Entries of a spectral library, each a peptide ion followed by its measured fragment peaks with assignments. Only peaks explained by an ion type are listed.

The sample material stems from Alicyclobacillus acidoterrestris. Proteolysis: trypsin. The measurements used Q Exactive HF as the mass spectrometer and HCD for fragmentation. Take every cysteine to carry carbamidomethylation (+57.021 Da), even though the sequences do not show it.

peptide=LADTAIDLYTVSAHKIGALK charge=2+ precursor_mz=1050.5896
185.128  206 = b2,
217.082  185 = DT internal,
270.108  431 = ADT-H2O internal,
286.176  171 = TAI internal,
288.119  250 = ADT internal,
300.155  382 = b3,
359.155  406 = ADTA internal,
383.192  213 = b4-H2O,
388.255  321 = y4,
401.202  498 = b4,
444.245  246 = a5,
454.228  365 = b5-H2O,
472.240  758 = b5,
501.338  243 = y5,
629.432  212 = y6,
682.339  197 = b7-H2O,
700.353  589 = b7,
766.491  300 = y7,
837.531  246 = y8,
924.563  743 = y9,
1023.631  423 = y10,
1124.679  895 = y11,
1287.742  1000 = y12,
1400.820  357 = y13,
1515.850  925 = y14,
1628.932  229 = y15,
1629.947  359 = y15 iso1
P(correct): 99%

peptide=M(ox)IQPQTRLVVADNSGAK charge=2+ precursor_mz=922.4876
129.102  54 = y1-H2O,
147.113  68 = y1,
218.149  32 = y2,
233.131  99 = a2,
261.126  44 = b2,
275.170  72 = y3,
325.186  54 = b3-CH4SO,
362.203  67 = y4,
389.184  109 = b3,
476.245  105 = y5,
591.271  42 = y6,
662.312  104 = y7,
728.400  131 = y14²⁺,
761.378  50 = y8,
783.915  53 = y15-NH3²⁺,
792.431  53 = y15²⁺,
848.966  40 = y16²⁺,
890.489  1000 = p-CH4SO²⁺,
913.981  54 = p-NH3²⁺,
1118.667  41 = b10-CH4SO,
1119.669  43 = b10-CH4SO iso1,
1182.668  68 = b10,
1253.707  41 = b11,
1304.733  106 = b12-CH4SO,
1368.728  80 = b12,
1438.771  80 = y14-NH3,
1455.792  165 = y14
P(correct): 99%

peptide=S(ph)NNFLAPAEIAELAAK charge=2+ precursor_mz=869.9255
282.049  75 = b2,
298.114  328 = b3-H3PO4,
298.139  114 = PAE internal,
396.091  153 = b3,
402.271  70 = y4,
411.224  66 = PAEI internal,
445.182  450 = b4-H3PO4,
482.261  120 = PAEIA internal,
531.314  73 = y5,
543.160  161 = b4,
558.266  144 = b5-H3PO4,
602.352  84 = y6,
611.304  157 = PAEIAE internal,
629.304  129 = b6-H3PO4,
715.436  69 = y7,
844.473  55 = y8,
1012.567  1000 = y10,
1083.605  552 = y11,
1196.688  304 = y12,
1343.749  89 = y13,
1344.753  107 = y13 iso1
P(correct): 99%

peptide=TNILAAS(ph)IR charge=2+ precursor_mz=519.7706
175.119  89 = y1,
188.103  65 = a2,
198.087  32 = b2-H2O,
199.071  54 = b2-NH3,
216.098  1000 = b2,
288.203  102 = y2,
312.155  40 = b3-NH3,
329.181  243 = b3,
357.225  40 = y3-H3PO4,
428.261  255 = y4-H3PO4,
499.298  765 = y5-H3PO4,
597.276  217 = y5,
612.382  922 = y6-H3PO4,
710.360  221 = y6,
725.467  407 = y7-H3PO4,
823.444  88 = y7
P(correct): 99%

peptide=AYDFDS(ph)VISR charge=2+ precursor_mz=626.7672
120.081  142 = Imm-F,
136.076  697 = Imm-Y,
173.129  43 = IS-CO internal,
175.119  153 = y1,
201.123  128 = IS internal,
207.113  852 = a2,
235.107  309 = b2,
262.150  147 = y2,
279.097  126 = YD internal,
350.134  192 = b3,
375.235  110 = y3,
474.303  70 = y4,
543.324  175 = y5-H3PO4,
641.299  63 = y5,
658.352  494 = y6-H3PO4,
756.330  39 = y6,
805.420  542 = y7-H3PO4,
903.397  127 = y7,
920.446  1000 = y8-H3PO4,
1018.423  224 = y8,
1083.510  59 = y9-H3PO4
P(correct): 99%